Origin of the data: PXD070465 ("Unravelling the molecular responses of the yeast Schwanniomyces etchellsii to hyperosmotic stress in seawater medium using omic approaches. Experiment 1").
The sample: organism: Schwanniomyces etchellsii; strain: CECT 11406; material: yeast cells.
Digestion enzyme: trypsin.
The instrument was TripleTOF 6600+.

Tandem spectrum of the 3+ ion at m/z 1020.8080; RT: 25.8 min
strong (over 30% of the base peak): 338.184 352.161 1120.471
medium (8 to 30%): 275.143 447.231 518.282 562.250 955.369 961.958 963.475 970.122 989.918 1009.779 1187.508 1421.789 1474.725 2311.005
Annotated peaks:
y2 +YR: 338.184
y9: 1187.508
y18²⁺: 1120.471
y19 +A: 2311.005
b3 +DHV: 352.161
b4-H2O: 447.231
Best candidate: DHVITALATFGEGYHNFHHEFPSDYR [0.60]
Observed mass: 3059.402 Da